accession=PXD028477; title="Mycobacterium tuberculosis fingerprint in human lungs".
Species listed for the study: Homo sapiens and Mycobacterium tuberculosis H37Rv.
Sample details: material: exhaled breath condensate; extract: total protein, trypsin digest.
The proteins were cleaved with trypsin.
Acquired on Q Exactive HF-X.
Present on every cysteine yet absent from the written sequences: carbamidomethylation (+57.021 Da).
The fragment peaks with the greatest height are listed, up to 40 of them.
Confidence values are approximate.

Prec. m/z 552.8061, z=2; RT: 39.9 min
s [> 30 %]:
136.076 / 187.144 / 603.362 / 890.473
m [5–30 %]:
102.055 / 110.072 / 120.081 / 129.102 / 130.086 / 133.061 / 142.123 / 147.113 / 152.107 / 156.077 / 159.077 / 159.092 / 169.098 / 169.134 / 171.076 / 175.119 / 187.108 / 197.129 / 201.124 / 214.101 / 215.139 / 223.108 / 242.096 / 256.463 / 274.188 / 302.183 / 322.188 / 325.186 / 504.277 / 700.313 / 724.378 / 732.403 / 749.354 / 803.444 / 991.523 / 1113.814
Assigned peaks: y1 +R (175.119) | y2 +F (322.188) | y5 +PAL (603.362) | y5²⁺ (302.183) | y6 +E (732.403) | y7 +A (803.444) | y8 +S (890.473) | y9 +T (991.523) | b2 +LT (215.139) | b2-H2O (197.129) | a2 (187.144) | SA internal (159.077) | PA internal (169.098) | Imm-E (102.055) | Imm-F (120.081)
Peptide matches:
  LTSAEPALFR (confident, 99%)
PTMs: none
Chemical formula: C50H81N13O15
Theoretical neutral mass: 1103.5975 Da
Intensity explained: 55%
Taxon: Mycobacterium tuberculosis
Observed mass: 1103.598 Da